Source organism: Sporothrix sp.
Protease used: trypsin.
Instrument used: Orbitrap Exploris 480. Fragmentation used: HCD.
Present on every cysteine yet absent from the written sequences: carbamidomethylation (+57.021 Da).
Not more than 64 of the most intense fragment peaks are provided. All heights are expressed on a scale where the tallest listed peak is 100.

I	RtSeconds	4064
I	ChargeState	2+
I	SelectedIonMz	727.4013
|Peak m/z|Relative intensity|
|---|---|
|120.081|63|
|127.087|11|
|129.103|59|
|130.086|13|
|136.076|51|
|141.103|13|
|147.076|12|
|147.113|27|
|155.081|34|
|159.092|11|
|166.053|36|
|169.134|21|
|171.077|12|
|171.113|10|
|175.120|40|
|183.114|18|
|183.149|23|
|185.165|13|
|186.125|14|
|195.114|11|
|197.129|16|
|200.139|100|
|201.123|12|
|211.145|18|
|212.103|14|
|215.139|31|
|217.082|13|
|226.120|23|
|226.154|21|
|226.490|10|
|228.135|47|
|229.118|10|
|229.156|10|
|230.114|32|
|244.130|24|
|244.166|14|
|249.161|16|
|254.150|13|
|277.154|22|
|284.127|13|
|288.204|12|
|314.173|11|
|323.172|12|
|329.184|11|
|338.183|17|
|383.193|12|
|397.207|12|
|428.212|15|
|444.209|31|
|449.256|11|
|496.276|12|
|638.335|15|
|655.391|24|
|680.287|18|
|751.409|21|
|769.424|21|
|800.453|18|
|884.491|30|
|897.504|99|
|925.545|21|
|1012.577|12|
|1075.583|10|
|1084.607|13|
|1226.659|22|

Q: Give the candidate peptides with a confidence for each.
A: NITDLPPESNLIK
Conf.: 99%

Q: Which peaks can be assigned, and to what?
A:
y1 147.113
y7 800.453
y8 897.504
y8^2 449.256
y11 1226.659
b2 228.135
b3 329.184
b4 444.209
y1-H2O 129.103
y1-NH3 130.086
a2 200.139

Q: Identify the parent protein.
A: Phosphatidylserine decarboxylase proenzyme 2 (PSD2, A0ABP0BH15, Sporothrix eucalyptigena), residues 306 to 318.

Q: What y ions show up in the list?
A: y1, y7, y8 and y11.

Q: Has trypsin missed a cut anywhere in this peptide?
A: No.

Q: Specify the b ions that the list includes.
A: b2, b3 and b4.